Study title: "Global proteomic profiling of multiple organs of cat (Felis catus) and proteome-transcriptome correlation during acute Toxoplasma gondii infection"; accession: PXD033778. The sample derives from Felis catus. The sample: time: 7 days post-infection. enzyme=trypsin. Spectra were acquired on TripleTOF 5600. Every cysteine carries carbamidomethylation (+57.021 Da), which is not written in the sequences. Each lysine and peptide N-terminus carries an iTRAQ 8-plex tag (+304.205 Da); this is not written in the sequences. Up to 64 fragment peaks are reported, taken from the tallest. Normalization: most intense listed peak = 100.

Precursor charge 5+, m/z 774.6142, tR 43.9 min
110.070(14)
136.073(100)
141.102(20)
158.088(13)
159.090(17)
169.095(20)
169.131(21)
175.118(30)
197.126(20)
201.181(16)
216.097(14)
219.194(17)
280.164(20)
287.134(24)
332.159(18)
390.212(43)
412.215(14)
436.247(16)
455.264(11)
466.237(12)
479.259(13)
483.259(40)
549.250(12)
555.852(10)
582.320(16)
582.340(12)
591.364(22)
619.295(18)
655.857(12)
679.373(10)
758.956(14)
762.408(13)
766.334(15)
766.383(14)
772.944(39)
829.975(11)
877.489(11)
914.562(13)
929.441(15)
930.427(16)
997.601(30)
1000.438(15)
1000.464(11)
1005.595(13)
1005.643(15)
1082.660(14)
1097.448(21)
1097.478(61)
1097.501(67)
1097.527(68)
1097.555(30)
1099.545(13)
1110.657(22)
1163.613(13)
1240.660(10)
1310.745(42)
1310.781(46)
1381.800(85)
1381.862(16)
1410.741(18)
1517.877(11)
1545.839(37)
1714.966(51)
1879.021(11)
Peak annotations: 136.073 (immonium Y), 175.118 (y1), 216.097 (int TN), 287.134 (int TNA), 332.159 (int PAY), 390.212 (y3), 436.247 (b1), 483.259 (int PVTNA), 549.250 (y9++), 555.852 (b4++), 591.364 (b5++), 766.334 (y6), 772.944 (b8++), 997.601 (b3), 1000.438 (y8), 1097.501 (y9), 1097.555 (y20-H2O++), 1310.745 (b6), 1381.800 (b7), 1714.966 (b10)
Peptide: MKEIAEAYLGYPVTNAVITVPAYFNDSQR
Estimated confidence: good
Competing matches: n/a
Mods: only the fixed ones
Formula: C162[13C]14H274N42[15N]2O51S
Monoisotopic mass: 3868.0331 Da
Explained intensity: 47%
Backbone bonds with an ion: 13 of 28
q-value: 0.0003
Source protein: Heat shock protein family A (Hsp70) member 1B (LOC105260573, A0ABI7Y0D6)
Position in protein: 127-155
Protein's organism: Felis catus
Precursor neutral mass: 3868.035 Da
Order taken from the database: K2-E3, L9-G10, Y11-V20, A22-Y23, F24-D26, S27-Q28